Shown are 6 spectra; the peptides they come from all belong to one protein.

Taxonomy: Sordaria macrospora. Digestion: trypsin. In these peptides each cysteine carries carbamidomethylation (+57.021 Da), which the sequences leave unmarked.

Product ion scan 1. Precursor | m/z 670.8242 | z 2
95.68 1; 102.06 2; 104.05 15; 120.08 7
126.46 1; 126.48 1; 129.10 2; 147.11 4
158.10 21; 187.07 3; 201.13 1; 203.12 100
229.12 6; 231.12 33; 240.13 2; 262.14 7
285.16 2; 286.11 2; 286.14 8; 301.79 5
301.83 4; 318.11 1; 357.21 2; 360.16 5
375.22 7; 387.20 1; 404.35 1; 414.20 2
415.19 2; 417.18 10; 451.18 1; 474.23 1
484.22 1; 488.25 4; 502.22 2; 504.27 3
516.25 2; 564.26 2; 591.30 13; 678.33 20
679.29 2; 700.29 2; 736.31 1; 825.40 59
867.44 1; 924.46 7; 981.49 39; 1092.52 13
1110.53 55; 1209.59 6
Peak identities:
203.12,a2
825.40,y7
1110.53,y10
981.49,y9
231.12,b2
678.33,y6
104.05,Imm-M
1092.52,y10-H2O
591.30,y5
417.18,b4
286.14,internal VEG
120.08,Imm-F
375.22,y3
262.14,y2
229.12,internal VE
360.16,b3
488.25,a5
147.11,y1
187.07,internal EG
504.27,y4
357.21,y3-H2O
516.25,b5
129.10,y1-H2O
102.06,Imm-E
201.13,internal VE-CO
ID: MVEGVFSSEIDK
Assignment confidence: firm
Runners-up: none

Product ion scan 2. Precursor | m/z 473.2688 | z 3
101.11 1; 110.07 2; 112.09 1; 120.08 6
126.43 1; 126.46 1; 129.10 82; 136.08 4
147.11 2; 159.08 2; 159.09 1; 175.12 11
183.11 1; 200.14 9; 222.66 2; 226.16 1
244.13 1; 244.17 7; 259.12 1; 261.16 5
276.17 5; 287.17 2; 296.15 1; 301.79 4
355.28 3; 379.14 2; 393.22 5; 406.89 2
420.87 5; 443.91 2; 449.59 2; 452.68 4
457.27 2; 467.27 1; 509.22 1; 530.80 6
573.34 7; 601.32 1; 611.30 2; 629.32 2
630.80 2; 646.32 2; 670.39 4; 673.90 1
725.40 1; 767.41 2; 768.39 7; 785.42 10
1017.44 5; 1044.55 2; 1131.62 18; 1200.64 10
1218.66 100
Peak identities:
1218.66,y10
1131.62,y9
175.12,y1
1200.64,y10-H2O
785.42,y6
200.14,b2
768.39,y6-NH3
573.34,y4
120.08,Imm-F
530.80,y8 2+
276.17,internal FK
393.22,y6 2+
457.27,y7 2+
287.17,b3
222.66,y3 2+
159.08,internal SA
767.41,y6-H2O
406.89,y10 3+
449.59,y11 3+
183.11,b2-NH3
226.16,internal KP
601.32,y10-NH3 2+
112.09,Imm-R-NH3
467.27,precursor-H2O 3+
101.11,Imm-K
ID: AKSAFKPDELRR
Assignment confidence: firm
Runners-up: none

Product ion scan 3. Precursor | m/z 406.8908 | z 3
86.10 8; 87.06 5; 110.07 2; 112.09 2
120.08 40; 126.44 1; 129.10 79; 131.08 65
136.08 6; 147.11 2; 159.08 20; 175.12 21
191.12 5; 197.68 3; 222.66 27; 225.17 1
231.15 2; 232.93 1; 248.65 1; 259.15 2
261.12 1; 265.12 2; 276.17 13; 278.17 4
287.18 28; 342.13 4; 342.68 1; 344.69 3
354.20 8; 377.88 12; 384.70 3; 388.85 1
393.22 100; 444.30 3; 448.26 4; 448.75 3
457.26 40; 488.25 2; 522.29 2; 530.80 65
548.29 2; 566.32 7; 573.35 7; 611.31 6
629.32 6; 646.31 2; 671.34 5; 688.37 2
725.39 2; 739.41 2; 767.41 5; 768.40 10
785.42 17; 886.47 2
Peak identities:
393.22,y6 2+
131.08,a2
530.80,y8 2+
457.26,y7 2+
120.08,Imm-F
287.18,y4 2+
222.66,y3 2+
175.12,y1
159.08,b2
785.42,y6
276.17,internal FK
377.88,y9 3+
768.40,y6-NH3
354.20,y8 3+
86.10,Imm-L/I
566.32,y9 2+
573.35,y4
611.31,internal PDELR
767.41,y6-H2O
671.34,y5-NH3
278.17,y4-H2O 2+
342.13,internal PDE
448.26,y7-H2O 2+
448.75,y7-NH3 2+
344.69,y5 2+
384.70,y6-NH3 2+
444.30,y3
112.09,Imm-R-NH3
522.29,y8-NH3 2+
488.25,internal FKPD
688.37,y5
ID: SAFKPDELRR
Assignment confidence: firm
Runners-up: none

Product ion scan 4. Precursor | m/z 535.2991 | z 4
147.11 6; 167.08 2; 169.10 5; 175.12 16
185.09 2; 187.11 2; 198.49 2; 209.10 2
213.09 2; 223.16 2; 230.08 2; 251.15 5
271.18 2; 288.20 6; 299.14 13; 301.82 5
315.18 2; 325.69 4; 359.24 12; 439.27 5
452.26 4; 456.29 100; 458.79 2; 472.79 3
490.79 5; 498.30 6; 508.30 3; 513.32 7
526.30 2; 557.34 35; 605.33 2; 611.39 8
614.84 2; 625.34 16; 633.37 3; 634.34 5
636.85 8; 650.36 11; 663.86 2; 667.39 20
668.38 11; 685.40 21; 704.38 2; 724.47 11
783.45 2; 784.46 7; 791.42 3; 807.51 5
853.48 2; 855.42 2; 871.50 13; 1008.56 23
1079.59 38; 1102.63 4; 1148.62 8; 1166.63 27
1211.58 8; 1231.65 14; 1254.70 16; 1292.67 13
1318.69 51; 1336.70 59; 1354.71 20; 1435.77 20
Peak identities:
456.29,y4
1336.70,b12-H2O
557.34,y5
1166.63,b10
1008.56,b8
685.40,y6
667.39,y6-H2O
1354.71,b12
1435.77,b13-H2O
625.34,b11-H2O 2+
175.12,y1
871.50,b7
359.24,y3
724.47,b6
611.39,b5
1148.62,b10-H2O
784.46,y7
498.30,b4
288.20,y2
634.34,b11 2+
169.10,internal PA
807.51,b7-CH4SO
439.27,y4-NH3
1102.63,b10-CH4SO
791.42,b14 2+
209.10,internal HA
187.11,internal SV
271.18,y2-NH3
853.48,y8-H2O
ID: RLVELLM[Oxidation]HASTSVQTPALR
Assignment confidence: firm
Runners-up: none

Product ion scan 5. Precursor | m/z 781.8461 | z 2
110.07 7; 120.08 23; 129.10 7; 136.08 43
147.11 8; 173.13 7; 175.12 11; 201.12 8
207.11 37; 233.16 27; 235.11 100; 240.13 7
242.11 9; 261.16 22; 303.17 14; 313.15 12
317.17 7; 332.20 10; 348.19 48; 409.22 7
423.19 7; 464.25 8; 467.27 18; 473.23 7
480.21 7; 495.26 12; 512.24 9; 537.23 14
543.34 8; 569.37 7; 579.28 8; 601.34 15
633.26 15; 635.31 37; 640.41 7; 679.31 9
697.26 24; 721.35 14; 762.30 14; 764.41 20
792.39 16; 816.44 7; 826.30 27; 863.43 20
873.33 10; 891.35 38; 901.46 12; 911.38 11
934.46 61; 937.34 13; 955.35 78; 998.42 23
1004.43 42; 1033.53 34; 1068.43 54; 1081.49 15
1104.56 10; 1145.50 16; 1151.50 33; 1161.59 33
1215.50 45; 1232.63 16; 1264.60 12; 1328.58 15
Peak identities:
235.11,b2
955.35,y8
1068.43,y9
348.19,b3
1215.50,y10
136.08,Imm-Y
1004.43,y9-CH4SO
891.35,y8-CH4SO
207.11,a2
1151.50,y10-CH4SO
233.16,internal LF-CO
826.30,y7
697.26,y6
120.08,Imm-F
261.16,internal LF
467.27,a4
1328.58,y11
633.26,y6-CH4SO
537.23,y5
762.30,y7-CH4SO
937.34,y8-H2O
495.26,b4
332.20,internal ALF
147.11,y1
129.10,y1-H2O
423.19,y3
473.23,y5-CH4SO
480.21,y4
ID: YALFIEECGGM[Oxidation]EK
Assignment confidence: firm
Runners-up: none

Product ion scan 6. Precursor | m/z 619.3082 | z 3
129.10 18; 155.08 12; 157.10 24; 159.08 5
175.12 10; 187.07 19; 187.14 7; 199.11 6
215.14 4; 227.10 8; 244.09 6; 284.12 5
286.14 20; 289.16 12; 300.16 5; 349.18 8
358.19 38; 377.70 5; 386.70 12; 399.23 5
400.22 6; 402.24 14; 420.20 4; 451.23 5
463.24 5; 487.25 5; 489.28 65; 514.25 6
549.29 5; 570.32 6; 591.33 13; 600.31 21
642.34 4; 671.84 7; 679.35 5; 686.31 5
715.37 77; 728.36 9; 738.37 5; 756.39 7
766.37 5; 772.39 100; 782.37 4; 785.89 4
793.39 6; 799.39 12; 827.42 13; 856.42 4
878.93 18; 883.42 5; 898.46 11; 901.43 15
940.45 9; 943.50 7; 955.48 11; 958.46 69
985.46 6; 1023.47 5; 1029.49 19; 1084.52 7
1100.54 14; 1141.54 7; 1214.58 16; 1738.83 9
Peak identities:
772.39,y7
715.37,y6
958.46,y9
489.28,y4
358.19,y6 2+
157.10,b2
600.31,y5-H2O
286.14,b3
187.07,internal GE
1029.49,y10
878.93,y17 2+
129.10,a2
1214.58,y12
901.43,y8
402.24,y3
1100.54,y11
827.42,b8
155.08,internal GP
386.70,y7 2+
289.16,y2
898.46,b9
955.48,b10
175.12,y1
940.45,y9-H2O
1738.83,y17-H2O
349.18,y6-H2O 2+
227.10,internal PE
1084.52,b11
1141.54,b12
671.84,y13 2+
756.39,b7
199.11,internal PE-CO
514.25,b5
244.09,internal GEG
159.08,internal GE-CO
284.12,internal EGP
300.16,internal GEL
399.23,b4
738.37,b7-H2O
883.42,y8-H2O
377.70,y7-H2O 2+
642.34,b6
785.89,y15 2+
ID: VGELDKNAAGEGPESINR
Assignment confidence: firm
Runners-up: none

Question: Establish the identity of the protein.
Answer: Importin subunit alpha (SMACR_03949, A0A8S9A354).

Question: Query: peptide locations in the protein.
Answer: AKSAFKPDELRR (16-27), SAFKPDELRR (18-27), MVEGVFSSEIDK (86-97), RLVELLMHASTSVQTPALR (297-315), VGELDKNAAGEGPESINR (452-469), YALFIEECGGMEK (470-482).

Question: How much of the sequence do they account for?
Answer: 14% (74 of 548 residues).